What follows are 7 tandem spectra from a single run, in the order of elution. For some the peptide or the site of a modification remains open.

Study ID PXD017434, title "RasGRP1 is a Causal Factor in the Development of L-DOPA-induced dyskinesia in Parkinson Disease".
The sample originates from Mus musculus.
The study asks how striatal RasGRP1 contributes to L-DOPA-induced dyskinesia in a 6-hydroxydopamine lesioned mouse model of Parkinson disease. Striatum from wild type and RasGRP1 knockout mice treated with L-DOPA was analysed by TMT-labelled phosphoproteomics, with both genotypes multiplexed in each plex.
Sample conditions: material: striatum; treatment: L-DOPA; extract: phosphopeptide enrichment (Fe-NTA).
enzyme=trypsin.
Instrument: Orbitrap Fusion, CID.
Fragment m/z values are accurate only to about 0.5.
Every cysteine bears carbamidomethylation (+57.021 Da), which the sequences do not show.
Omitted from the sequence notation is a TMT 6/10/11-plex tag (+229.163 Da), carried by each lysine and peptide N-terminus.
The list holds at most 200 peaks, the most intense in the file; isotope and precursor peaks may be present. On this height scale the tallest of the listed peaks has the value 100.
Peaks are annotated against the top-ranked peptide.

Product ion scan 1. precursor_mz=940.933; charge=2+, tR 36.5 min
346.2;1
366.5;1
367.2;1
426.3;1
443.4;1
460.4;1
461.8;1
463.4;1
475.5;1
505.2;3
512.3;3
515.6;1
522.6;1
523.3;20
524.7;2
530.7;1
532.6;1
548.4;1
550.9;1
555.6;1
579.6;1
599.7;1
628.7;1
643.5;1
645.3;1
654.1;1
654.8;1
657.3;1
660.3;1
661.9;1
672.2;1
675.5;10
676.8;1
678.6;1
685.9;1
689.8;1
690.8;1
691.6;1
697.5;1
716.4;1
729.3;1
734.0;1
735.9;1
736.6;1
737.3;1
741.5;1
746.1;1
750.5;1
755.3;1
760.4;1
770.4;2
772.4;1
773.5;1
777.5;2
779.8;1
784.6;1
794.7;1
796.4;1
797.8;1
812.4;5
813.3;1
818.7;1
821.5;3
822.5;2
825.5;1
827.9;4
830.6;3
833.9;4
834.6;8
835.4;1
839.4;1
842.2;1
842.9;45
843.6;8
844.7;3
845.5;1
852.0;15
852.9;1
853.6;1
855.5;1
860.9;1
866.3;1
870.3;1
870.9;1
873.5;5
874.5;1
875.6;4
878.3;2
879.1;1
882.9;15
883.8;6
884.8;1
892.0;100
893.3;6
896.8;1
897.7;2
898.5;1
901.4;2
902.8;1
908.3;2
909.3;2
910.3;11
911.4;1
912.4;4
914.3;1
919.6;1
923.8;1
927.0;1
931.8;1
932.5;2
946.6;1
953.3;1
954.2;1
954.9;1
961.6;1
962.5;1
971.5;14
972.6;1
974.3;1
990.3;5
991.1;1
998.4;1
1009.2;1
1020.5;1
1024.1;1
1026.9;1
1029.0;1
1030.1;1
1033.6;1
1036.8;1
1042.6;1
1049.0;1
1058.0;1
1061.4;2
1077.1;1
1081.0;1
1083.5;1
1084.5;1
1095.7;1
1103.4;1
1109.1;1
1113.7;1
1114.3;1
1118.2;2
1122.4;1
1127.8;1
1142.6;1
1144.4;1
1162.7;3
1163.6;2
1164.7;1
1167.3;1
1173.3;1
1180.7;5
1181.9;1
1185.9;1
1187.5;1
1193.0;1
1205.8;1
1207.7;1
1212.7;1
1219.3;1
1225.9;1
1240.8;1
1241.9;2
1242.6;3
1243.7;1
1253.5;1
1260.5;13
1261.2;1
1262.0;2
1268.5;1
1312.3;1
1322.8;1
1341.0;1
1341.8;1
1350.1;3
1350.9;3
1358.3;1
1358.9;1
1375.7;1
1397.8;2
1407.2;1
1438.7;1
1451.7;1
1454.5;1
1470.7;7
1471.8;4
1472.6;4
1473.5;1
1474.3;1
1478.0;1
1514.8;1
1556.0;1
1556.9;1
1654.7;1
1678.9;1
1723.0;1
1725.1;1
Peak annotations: 523.3 is y_5, 777.5 is y_7 +SS[+79.9663], 971.5 is y_9 +PP, 910.3 is b_7, 505.2 is y_5-H2O, 873.5 is y_9-H3PO4, 512.3 is b_3-H3PO4, 821.5 is b_6-H2O, 812.4 is b_7-H3PO4, 893.3 is b_7-NH3, 1260.5 is b_11-H3PO4, 892.0 is parent-H3PO4++, 813.3 is b_7-H3PO4 13C, 822.5 is b_6-H2O 13C, 874.5 is y_9-H3PO4 13C, 911.4 is b_7 13C, 972.6 is y_9 13C
Interpretation: RGS[+79.9663]SAAAPPSS[+79.9663]PPPGR
Confidence: 0.50
Runners-up: RGSS[+79.9663]AAAPPSS[+79.9663]PPPGR (prob. 0.40)
The site of the modification is ambiguous.

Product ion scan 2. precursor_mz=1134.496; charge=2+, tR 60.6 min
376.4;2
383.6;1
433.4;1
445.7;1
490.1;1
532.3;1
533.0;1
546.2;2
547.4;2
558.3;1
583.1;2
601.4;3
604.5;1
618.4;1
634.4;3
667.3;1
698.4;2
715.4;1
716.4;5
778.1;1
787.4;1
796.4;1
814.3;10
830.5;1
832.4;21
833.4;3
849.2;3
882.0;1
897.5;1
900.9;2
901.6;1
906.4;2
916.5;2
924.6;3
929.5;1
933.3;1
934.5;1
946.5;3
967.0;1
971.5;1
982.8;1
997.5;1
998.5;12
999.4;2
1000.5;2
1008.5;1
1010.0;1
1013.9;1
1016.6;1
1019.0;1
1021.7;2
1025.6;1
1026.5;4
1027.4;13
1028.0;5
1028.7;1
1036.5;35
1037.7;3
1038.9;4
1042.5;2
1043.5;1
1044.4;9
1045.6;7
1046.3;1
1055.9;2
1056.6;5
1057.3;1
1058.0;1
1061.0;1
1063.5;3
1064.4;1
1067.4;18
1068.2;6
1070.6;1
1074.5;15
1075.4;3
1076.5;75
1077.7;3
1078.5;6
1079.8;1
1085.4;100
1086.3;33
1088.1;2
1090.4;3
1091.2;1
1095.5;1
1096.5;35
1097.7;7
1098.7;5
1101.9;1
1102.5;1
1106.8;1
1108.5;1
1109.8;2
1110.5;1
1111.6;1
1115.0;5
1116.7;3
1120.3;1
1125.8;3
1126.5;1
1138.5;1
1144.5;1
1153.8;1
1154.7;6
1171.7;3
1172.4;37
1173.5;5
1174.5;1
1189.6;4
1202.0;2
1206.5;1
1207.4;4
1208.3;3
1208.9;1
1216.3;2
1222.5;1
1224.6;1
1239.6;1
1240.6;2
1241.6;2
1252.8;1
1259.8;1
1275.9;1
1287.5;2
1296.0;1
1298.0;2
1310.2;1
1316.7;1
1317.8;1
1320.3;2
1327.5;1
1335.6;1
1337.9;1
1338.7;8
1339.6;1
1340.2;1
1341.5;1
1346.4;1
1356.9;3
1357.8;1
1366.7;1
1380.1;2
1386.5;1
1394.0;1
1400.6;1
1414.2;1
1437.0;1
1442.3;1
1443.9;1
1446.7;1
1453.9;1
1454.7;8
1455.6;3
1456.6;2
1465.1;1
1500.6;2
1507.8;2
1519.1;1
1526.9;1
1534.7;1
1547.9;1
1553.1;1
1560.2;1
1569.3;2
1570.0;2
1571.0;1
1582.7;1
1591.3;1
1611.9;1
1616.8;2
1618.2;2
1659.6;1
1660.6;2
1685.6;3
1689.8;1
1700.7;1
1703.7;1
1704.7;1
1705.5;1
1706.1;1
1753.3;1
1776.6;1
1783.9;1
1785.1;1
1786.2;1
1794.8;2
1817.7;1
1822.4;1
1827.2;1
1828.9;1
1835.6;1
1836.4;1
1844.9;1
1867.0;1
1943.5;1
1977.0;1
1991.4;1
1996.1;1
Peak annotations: 376.4 is y_1 +K, 547.4 is y_4 +GGG, 634.4 is y_5 +S, 832.4 is y_7 +PT, 1096.5 is y_9 +PS[+79.9663], 1454.7 is y_12 +TEQ, 814.3 is b_5, 1044.4 is b_7 +TE, 1172.4 is b_8 +Q, 998.5 is y_9-H3PO4, 1078.5 is y_9-H2O, 1207.4 is y_10-NH3, 601.4 is b_4-H3PO4, 716.4 is b_5-H3PO4, 946.5 is b_7-H3PO4, 1026.5 is b_7-H2O, 1027.4 is b_7-NH3, 1074.5 is b_8-H3PO4, 1171.7 is b_9-H3PO4, 1794.8 is b_16-H3PO4, 1085.4 is parent-H3PO4++, 833.4 is y_7 13C, 1075.4 is b_8-H3PO4 13C, 1173.5 is b_8 13C, 1208.3 is y_10-NH3 13C, 1455.6 is y_12 13C
Interpretation: SQSS[+79.9663]DTEQPS[+79.9663]PTSGGGK
Confidence: 0.75
Runners-up: SQS[+79.9663]SDTEQPS[+79.9663]PTSGGGK (prob. 0.15); S[+79.9663]QSSDTEQPS[+79.9663]PTSGGGK (prob. 0.10)
The site of the modification is ambiguous.

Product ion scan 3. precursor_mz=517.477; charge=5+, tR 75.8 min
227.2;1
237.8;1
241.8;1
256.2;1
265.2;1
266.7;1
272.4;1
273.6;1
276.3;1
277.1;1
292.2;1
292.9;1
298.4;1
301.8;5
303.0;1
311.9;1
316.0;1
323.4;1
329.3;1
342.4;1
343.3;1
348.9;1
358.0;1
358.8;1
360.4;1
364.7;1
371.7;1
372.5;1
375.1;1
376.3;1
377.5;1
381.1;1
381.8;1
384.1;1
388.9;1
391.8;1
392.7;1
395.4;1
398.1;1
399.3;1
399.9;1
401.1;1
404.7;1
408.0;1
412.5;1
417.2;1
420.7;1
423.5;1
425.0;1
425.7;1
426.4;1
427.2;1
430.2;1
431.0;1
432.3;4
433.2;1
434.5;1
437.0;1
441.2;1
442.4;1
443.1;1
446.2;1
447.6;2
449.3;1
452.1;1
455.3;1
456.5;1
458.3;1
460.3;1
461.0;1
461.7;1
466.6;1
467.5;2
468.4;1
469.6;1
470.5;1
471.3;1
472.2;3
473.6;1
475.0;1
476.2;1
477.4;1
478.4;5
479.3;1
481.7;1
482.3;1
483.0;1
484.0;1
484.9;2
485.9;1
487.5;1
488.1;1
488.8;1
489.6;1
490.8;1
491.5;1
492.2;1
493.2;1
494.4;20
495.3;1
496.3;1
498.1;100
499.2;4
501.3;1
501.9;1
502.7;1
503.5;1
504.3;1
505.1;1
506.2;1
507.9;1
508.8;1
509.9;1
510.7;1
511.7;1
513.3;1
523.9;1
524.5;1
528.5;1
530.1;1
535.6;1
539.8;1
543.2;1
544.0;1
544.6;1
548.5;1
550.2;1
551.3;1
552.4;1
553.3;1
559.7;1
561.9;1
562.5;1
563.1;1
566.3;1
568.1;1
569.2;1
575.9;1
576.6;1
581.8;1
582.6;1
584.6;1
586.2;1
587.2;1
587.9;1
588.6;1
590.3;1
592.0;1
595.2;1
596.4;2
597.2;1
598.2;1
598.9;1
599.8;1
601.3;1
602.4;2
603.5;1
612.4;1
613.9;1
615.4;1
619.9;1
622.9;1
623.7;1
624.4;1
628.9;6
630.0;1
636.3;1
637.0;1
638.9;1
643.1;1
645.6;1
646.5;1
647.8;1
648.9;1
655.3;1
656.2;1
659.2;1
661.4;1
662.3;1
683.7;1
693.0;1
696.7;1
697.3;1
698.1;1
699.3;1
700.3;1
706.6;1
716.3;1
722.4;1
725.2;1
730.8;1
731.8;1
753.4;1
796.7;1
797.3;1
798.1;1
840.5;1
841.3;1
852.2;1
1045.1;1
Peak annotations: 301.8 is y_3++ +PEK, 498.1 is parent-H3PO4^5
Interpretation: RLPSS[+79.9663]PASPS[+79.9663]PKGTPEK
Confidence: 0.15
Runners-up: RLPSSPAS[+79.9663]PS[+79.9663]PKGTPEK (prob. 0.15); RLPSS[+79.9663]PASPSPKGT[+79.9663]PEK (prob. 0.10); RLPSS[+79.9663]PAS[+79.9663]PSPKGTPEK (prob. 0.10)
The site of the modification is ambiguous.

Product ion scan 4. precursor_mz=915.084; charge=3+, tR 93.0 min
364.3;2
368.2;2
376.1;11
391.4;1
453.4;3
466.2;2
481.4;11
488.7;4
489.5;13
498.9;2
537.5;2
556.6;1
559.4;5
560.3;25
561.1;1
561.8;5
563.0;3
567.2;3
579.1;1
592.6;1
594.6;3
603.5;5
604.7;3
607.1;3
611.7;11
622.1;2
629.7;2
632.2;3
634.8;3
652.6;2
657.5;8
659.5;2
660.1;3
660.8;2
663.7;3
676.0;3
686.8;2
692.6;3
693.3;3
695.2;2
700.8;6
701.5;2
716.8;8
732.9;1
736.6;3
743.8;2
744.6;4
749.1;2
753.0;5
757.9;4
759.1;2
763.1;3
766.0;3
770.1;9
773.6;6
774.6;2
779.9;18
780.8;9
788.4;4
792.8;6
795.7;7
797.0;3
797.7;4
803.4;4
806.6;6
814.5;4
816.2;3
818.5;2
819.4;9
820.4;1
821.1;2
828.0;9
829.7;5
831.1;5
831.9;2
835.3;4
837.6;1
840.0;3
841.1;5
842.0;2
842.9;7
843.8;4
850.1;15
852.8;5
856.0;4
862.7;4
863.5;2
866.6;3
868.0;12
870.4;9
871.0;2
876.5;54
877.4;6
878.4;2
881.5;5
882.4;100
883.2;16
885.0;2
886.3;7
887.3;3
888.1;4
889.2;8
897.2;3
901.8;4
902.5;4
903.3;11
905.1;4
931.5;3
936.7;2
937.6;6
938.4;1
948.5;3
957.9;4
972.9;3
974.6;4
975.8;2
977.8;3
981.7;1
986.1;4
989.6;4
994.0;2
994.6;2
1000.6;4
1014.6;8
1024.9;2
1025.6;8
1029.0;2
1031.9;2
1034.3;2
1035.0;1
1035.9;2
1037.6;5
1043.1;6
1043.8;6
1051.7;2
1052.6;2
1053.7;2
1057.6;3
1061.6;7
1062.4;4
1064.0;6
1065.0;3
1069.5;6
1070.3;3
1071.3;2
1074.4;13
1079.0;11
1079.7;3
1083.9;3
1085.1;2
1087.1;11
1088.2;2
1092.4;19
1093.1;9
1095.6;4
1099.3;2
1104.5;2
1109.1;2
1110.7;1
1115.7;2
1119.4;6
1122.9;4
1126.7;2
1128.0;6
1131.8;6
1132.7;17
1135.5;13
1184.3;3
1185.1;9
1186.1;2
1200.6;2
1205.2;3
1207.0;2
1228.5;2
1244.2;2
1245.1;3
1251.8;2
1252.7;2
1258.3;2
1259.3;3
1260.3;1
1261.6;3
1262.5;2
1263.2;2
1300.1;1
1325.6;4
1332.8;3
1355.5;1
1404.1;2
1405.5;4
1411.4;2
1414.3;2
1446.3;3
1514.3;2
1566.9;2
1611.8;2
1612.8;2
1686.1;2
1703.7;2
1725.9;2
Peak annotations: 376.1 is y_1 +K, 489.5 is y_2 +L, 560.3 is y_3 +A, 659.5 is y_4 +V, 716.8 is y_5 +G, 773.6 is y_6 +G, 974.6 is y_9 +SGG, 1061.6 is y_10 +S, 1132.7 is y_11 +A, 1261.6 is y_12 +E, 1332.8 is y_13 +A, 779.9 is y_15++ +PE, 481.4 is b_2 +NH, 1611.8 is b_12, 1092.4 is b_20++, 1074.4 is y_20-H2O++, 819.4 is b_6-H3PO4, 876.5 is b_14-H2O++, 1079.0 is b_21-H3PO4++, 1135.5 is b_22-H3PO4++, 882.4 is parent-H3PO4+++, 774.6 is y_6 13C, 820.4 is b_6-H3PO4 13C, 975.8 is y_9 13C, 1262.5 is y_12 13C, 1612.8 is b_12 13C
Interpretation: NHPGS[+79.9663]DTS[+79.9663]PEAEASSGGGGVALK
Confidence: 0.65
Runners-up: NHPGSDT[+79.9663]S[+79.9663]PEAEASSGGGGVALK (prob. 0.25)
The site of the modification is ambiguous.

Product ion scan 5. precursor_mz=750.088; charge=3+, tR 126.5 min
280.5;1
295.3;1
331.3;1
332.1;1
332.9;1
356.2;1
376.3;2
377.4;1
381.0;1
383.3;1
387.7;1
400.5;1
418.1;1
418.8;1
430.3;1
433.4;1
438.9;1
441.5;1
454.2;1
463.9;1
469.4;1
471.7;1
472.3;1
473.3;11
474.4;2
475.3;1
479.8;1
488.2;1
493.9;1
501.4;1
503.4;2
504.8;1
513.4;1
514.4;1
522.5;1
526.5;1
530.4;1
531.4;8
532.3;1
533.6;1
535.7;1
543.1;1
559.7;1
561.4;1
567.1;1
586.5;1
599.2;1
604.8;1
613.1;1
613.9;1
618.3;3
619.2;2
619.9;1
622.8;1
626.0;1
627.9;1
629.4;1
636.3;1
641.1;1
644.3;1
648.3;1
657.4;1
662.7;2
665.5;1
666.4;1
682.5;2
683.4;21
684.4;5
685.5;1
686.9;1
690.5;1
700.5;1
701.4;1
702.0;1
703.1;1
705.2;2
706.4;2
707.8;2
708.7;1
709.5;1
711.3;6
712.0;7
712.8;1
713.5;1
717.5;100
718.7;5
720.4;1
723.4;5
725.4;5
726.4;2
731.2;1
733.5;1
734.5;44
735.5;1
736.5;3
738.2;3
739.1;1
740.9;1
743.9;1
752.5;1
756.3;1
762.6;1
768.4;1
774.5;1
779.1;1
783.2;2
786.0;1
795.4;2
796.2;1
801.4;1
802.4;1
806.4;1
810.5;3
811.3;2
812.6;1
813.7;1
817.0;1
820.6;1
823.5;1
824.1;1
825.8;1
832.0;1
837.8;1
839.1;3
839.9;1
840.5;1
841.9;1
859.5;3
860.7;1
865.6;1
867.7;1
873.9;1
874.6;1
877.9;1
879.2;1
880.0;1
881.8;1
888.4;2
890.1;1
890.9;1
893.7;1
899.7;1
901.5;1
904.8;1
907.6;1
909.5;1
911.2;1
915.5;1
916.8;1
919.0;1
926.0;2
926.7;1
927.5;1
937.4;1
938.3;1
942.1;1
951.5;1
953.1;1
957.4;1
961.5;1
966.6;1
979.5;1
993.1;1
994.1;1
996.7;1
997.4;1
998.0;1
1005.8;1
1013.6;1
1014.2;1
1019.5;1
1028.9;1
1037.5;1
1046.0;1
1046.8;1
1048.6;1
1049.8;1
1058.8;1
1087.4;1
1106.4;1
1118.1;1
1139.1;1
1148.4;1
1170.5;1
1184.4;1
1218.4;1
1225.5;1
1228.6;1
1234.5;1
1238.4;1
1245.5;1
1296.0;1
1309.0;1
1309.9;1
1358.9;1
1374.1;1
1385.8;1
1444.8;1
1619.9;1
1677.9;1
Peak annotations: 376.3 is y_1 +K, 473.3 is y_2 +P, 683.4 is y_4 +PI, 859.5 is y_13++, 725.4 is b_5, 618.3 is b_10++, 734.5 is b_12-H3PO4++, 531.4 is b_3 or b_9-H2O++, 717.5 is parent-H3PO4+++, 474.4 is y_2 13C, 684.4 is y_4 13C, 726.4 is b_5 13C
Interpretation: TSLPPISPGRYS[+79.9663]PIPK
Confidence: 0.90
Runners-up: TSLPPIS[+79.9663]PGRYSPIPK (prob. 0.05)
The site of the modification is ambiguous.

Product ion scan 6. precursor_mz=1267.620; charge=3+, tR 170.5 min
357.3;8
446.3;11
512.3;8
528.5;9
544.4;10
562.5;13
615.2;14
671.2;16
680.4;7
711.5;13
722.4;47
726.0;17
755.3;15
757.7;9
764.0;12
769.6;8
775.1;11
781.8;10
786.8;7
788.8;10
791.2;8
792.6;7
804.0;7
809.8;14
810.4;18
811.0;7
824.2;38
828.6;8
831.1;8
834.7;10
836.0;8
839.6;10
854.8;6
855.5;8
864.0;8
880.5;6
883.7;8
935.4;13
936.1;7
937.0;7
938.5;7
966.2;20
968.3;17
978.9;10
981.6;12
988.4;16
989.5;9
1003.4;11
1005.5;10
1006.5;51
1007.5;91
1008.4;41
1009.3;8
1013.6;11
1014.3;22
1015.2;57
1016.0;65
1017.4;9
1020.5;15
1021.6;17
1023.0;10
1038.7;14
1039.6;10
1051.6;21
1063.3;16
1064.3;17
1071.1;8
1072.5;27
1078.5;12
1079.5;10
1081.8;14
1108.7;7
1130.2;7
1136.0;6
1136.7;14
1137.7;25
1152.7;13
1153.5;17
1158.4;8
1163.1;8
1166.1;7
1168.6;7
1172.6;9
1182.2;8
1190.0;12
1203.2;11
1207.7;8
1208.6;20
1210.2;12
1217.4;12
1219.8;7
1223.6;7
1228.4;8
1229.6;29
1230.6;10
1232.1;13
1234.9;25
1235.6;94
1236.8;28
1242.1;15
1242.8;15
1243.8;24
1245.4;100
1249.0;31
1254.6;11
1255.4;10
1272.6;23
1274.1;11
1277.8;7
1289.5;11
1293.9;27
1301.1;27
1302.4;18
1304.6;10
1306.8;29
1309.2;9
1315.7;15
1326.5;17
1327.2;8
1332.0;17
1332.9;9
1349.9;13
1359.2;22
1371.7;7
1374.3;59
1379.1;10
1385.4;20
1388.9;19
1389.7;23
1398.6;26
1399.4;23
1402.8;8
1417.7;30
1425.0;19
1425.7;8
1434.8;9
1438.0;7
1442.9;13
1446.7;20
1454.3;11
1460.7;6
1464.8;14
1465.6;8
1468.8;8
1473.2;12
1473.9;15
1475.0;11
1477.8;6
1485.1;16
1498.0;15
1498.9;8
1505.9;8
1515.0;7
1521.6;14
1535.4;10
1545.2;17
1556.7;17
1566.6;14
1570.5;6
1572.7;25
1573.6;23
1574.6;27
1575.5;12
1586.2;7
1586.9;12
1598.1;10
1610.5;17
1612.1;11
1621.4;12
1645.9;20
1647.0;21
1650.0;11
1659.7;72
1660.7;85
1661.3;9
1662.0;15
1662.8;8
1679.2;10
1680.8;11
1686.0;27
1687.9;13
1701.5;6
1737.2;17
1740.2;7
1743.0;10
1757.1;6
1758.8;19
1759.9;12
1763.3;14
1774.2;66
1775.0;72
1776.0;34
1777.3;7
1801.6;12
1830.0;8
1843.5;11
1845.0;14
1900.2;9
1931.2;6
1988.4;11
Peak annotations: 722.4 is y_6, 1572.7 is y_14, 786.8 is y_14++, 1659.7 is y_15 +S, 1758.8 is y_16 +V, 1830.0 is y_17 +A, 966.2 is y_18++ +T, 1078.5 is y_20++ +QP, 1349.9 is y_25++, 1743.0 is y_33++, 935.4 is b_7, 1006.5 is b_8 +A, 1645.9 is b_14, 711.5 is y_7-H3PO4, 1660.7 is y_16-H3PO4, 831.1 is y_16-H3PO4++, 1417.7 is a_12, 1573.6 is y_14 13C, 1647.0 is b_14 13C, 1759.9 is y_16 13C
Interpretation: SSPGLYTAPVQDSLQPTAVSPTYSSDISPVS[+79.9663]PSR
Confidence: 0.75
Runners-up: SSPGLYTAPVQDSLQPTAVSPTYSSDISPVSPS[+79.9663]R (prob. 0.15); SSPGLYTAPVQDSLQPTAVSPTYSSDIS[+79.9663]PVSPSR (prob. 0.05)
The site of the modification is ambiguous.

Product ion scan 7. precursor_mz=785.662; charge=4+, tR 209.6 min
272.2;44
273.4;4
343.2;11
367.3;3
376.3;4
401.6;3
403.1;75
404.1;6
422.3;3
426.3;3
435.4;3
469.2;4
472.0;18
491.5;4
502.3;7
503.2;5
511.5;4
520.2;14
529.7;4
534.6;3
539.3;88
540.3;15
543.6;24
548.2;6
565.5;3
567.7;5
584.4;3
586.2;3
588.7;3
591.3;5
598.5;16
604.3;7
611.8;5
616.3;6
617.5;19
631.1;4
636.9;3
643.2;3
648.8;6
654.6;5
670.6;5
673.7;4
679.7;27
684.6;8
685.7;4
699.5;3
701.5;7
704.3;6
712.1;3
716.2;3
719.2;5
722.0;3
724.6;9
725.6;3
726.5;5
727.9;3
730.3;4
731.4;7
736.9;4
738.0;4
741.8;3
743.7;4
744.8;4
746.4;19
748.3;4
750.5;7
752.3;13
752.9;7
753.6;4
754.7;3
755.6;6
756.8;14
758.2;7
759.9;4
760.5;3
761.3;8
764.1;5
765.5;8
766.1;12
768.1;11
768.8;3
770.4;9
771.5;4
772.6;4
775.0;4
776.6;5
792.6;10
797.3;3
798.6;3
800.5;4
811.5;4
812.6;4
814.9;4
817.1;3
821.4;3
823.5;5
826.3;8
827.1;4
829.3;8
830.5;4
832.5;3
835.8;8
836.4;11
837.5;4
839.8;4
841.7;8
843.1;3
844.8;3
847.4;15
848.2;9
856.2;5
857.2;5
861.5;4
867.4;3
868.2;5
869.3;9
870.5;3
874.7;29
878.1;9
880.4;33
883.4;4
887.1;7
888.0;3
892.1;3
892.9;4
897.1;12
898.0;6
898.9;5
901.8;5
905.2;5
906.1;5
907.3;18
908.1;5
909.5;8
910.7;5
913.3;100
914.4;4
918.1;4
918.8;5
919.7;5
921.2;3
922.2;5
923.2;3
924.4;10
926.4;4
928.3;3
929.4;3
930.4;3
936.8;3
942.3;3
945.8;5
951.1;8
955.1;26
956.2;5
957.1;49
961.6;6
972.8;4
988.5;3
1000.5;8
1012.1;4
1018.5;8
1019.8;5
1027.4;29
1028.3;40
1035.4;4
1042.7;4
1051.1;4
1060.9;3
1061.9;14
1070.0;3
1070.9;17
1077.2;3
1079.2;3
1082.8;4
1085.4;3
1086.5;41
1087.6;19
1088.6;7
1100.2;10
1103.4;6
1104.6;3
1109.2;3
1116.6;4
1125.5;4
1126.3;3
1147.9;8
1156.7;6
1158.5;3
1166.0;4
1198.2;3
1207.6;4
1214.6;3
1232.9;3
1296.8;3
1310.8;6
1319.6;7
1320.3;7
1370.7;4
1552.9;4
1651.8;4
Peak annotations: 272.2 is y_2 +PR, 403.1 is y_3 +M, 502.3 is y_4 +V, 617.5 is y_5 +D, 746.4 is y_6 +E, 847.4 is y_7 +T, 1103.4 is y_9 +QQ, 836.4 is y_14++, 1027.4 is y_18++, 343.2 is b_1 +I, 539.3 is b_3 +PV, 1086.5 is b_8, 1296.8 is b_10 +PI, 955.1 is b_16++, 829.3 is y_7-H2O, 878.1 is y_15-H2O++, 792.6 is b_6-H3PO4, 404.1 is y_3 13C, 540.3 is b_3 13C, 848.2 is y_7 13C, 1087.6 is b_8 13C, 1104.6 is y_9 13C
Interpretation: IPVPSS[+79.9663]PVPIATIDLVQQQTEDVMPR
Confidence: 0.80
Runners-up: IPVPS[+79.9663]SPVPIATIDLVQQQTEDVMPR (prob. 0.20)
The site of the modification is ambiguous.